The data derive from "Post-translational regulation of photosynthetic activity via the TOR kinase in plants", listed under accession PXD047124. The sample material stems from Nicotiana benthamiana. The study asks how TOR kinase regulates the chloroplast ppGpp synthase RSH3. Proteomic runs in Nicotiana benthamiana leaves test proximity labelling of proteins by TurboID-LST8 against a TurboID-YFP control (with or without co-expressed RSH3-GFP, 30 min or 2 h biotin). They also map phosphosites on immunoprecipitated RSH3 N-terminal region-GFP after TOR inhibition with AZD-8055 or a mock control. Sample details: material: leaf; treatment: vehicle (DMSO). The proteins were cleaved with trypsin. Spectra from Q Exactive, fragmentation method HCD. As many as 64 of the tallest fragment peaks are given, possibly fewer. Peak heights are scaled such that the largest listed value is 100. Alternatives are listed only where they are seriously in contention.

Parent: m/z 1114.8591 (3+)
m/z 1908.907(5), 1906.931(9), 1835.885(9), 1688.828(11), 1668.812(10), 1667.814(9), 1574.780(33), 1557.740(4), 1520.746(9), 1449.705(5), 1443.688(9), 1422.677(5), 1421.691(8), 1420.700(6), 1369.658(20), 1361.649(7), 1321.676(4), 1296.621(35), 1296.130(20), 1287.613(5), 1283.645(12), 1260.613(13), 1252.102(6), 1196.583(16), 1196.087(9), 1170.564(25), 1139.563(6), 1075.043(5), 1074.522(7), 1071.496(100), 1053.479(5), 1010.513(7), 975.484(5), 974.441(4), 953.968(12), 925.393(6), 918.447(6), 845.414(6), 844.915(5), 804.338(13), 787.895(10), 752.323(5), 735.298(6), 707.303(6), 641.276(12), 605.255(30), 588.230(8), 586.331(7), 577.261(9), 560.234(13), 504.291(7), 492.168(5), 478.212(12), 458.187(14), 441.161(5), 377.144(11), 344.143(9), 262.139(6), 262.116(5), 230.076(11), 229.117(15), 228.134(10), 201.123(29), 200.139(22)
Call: N(deam)IDNFFAENEQLAFNPGHIVPGLYYSEDK
Confidence: probable, 85%
Molecular formula: C153H216N36O49 | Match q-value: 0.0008 | Observed mass: 3341.555 Da | Order not fixed by the main ion series: N1-I2, N9-Q11, P16-G17, G22-L23, S26-E27, D28-K29
Ion assignments: y2 262.139 | y4 478.212 | y5 641.276 | y6 804.338 | y8 974.441 | y9 1071.496 | y10 1170.564 | y11 1283.645 | y12 1420.700 | y14 1574.780 | y14^2+ 787.895 | y15 1688.828 | y15^2+ 844.915 | y16 1835.885 | y16^2+ 918.447 | y17 1906.931 | y17^2+ 953.968 | y18^2+ 1010.513 | y21^2+ 1196.087 | y22^2+ 1260.613 | y23^2+ 1296.130 | y24^2+ 1369.658 | y27^2+ 1557.740 | b2 229.117 | b3 344.143 | b4 458.187 | b5 605.255 | b6 752.323 | y9-H2O 1053.479 | y22-NH3^2+ 1252.102 | y23-NH3^2+ 1287.613 | b4-NH3 441.161 | b5-NH3 588.230 | b6-NH3 735.298 | a2 201.123 | a5 577.261 | int DN 230.076 | int NF 262.116 | int DNF 377.144 | int PGHIV 504.291 | y15^2+ M+1 845.414 | y21^2+ M+1 1196.583 | y23^2+ M+1 1296.621